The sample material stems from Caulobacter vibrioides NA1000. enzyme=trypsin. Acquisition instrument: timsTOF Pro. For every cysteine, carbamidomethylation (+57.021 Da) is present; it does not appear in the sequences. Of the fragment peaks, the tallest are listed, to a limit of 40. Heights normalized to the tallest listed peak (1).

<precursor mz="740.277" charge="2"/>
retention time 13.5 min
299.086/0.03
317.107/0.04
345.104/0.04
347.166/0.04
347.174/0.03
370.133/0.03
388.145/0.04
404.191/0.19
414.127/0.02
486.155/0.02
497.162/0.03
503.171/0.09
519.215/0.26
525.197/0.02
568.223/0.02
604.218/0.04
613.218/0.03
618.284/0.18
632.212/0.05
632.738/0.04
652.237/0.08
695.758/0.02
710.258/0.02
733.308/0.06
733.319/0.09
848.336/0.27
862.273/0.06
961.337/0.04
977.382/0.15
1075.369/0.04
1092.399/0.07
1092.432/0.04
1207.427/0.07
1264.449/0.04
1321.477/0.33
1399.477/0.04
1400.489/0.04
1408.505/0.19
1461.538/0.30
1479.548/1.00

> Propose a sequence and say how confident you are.
ASGGDDEDDVN[+0.9840]GGDR (secure)

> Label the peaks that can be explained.
317.11	internal SGGD
345.10	internal GGDD
347.17	y3
370.13	b5-H2O
388.15	b5
404.19	y4
503.17	b6
519.22	y5
604.22	y11^2
618.28	y6
632.21	b7
632.74	y12^2
652.24	y13-H2O^2
695.76	y14-H2O^2
733.31	y7
848.34	y8
862.27	b9
961.34	b10
977.38	y9
1075.37	y10-NH3
1092.40	y10
1207.43	y11
1264.45	y12
1321.48	y13
1408.51	y14
1479.55	prec

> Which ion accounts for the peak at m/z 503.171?
Peak m/z 503.171 -> b6: the first 6 residues (ASGGDD), charge 1+.